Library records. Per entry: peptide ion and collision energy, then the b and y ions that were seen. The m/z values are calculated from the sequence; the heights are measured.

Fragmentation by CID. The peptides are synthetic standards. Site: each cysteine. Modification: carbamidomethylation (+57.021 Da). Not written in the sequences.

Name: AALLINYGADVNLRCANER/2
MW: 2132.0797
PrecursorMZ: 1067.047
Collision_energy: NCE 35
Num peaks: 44
304.162 8 y2
369.250 92 b4
418.204 22 y3
482.334 57 b5
489.242 56 y4
566.288 633 y9^2
596.377 41 b6
623.802 39 y10^2
649.272 212 y5
659.320 26 y11^2
687.831 67 y12^2
759.440 95 b7
769.362 162 y13^2
805.373 41 y6
816.461 24 b8
826.384 65 y14^2
858.448 56 b16^2
882.926 109 y15^2
887.499 48 b9
915.470 26 b17^2
918.457 48 y7
939.468 127 y16^2
979.991 13 b18^2
996.010 68 y17^2
1002.525 208 b10
1031.529 65 y18^2
1032.500 83 y8
1101.594 25 b11
1131.569 999 y9
1215.637 17 b12
1246.596 35 y10
1317.633 22 y11
1328.721 23 b13
1374.654 40 y12
1484.822 141 b14
1537.718 19 y13
1644.853 48 b15
1651.760 29 y14
1715.890 29 b16
1764.845 9 y15
1829.933 39 b17
1877.929 1 y16
1958.975 281 b18
1991.013 1 y17

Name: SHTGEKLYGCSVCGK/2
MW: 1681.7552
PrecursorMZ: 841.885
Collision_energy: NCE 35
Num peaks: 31
326.146 152 b3
364.165 465 y3
383.167 62 b4
384.162 19 y7^2
463.233 129 y4
487.241 24 b9^2
512.210 383 b5
550.265 230 y5
567.256 31 b10^2
610.772 84 b11^2
640.305 408 b6
660.306 100 b12^2
679.316 122 y12^2
710.296 274 y6
729.839 939 y13^2
753.389 374 b7
767.317 999 y7
798.369 569 y14^2
916.452 520 b8
930.381 941 y8
973.474 184 b9
1043.465 666 y9
1133.504 147 b10
1171.560 412 y10
1220.536 50 b11
1300.602 59 y11
1319.605 433 b12
1357.624 551 y12
1458.672 422 y13
1479.635 81 b13
1536.657 36 b14

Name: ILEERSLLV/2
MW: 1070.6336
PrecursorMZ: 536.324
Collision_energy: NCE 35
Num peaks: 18
227.175 200 b2
231.170 200 y2
321.184 1 b5^2
344.254 13 y3
356.218 45 b3
364.701 11 b6^2
421.243 240 b7^2
423.240 28 y7^2
477.785 999 b8^2
485.261 28 b4
587.388 35 y5
641.362 64 b5
716.430 115 y6
728.394 66 b6
841.478 698 b7
845.473 543 y7
954.562 266 b8
958.557 48 y8

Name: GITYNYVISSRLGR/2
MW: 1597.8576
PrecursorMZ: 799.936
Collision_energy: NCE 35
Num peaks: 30
232.140 17 y2
272.160 66 b3
345.224 102 y3
394.741 24 y7^2
435.224 25 b4
444.275 34 y8^2
501.326 74 y4
525.806 184 y9^2
582.828 215 y10^2
588.358 112 y5
627.828 17 b11^2
664.359 341 y11^2
675.390 290 y6
684.370 60 b12^2
712.330 159 b6
714.883 379 y12^2
771.425 999 y13^2
788.474 258 y7
811.398 61 b7
887.542 226 y8
924.483 119 b8
1011.515 46 b9
1050.605 136 y9
1098.547 30 b10
1164.648 122 y10
1254.648 164 b11
1327.712 19 y11
1367.732 68 b12
1424.753 328 b13
1428.759 22 y12

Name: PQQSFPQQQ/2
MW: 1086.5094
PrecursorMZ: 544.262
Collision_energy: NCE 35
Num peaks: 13
226.119 7 b2
275.135 12 y2
354.177 50 b3
403.194 4 y3
441.209 23 b4
500.246 999 y4
588.278 776 b5
647.315 28 y5
685.330 6 b6
734.347 16 y6
813.389 24 b7
862.405 1 y7
941.448 34 b8

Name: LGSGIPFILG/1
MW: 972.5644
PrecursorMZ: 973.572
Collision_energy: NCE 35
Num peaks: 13
302.207 14 y3
315.166 7 b4
428.250 48 b5
449.276 8 y4
525.303 5 b6
546.329 999 y5
659.413 14 y6
672.372 206 b7
716.434 16 y7
785.456 801 b8
803.466 43 y8
860.488 16 y9
898.540 662 b9

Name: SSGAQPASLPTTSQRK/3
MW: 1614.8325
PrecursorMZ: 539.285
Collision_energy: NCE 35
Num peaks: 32
175.071 37 b2
216.140 6 y3^2
232.093 32 b3
303.130 89 b4
303.214 89 y2
310.180 2 y5^2
409.230 25 y7^2
431.188 172 b5
431.272 172 y3
465.772 18 y8^2
509.288 21 y9^2
518.305 8 y4
544.807 7 y10^2
593.333 999 y11^2
599.278 3 b7
619.352 3 y5
657.362 528 y12^2
686.310 2 b8
692.881 132 y13^2
720.400 2 y6
721.392 943 y14^2
735.371 3 b15^2
764.908 26 y15^2
799.394 6 b9
817.453 17 y7
896.447 1 b10
930.537 2 y8
1017.569 1 y9
1185.575 1 b13
1185.659 1 y11
1313.633 1 b14
1313.717 1 y12

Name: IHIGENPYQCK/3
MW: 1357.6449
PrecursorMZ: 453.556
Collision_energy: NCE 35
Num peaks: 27
147.113 9 y1
211.132 5 b4^2
251.150 27 b2
275.653 6 b5^2
299.636 2 y4^2
307.143 26 y2
332.674 123 b6^2
348.163 999 y5^2
364.234 14 b3
381.201 133 b7^2
405.184 40 y6^2
421.256 10 b4
435.202 326 y3
462.732 47 b8^2
469.705 1 y7^2
498.216 9 y8^2
526.762 22 b9^2
550.298 60 b5
554.758 22 y9^2
598.265 129 y4
606.777 36 b10^2
623.288 13 y10^2
664.341 321 b6
695.318 172 y5
761.394 11 b7
809.361 2 y6
924.457 2 b8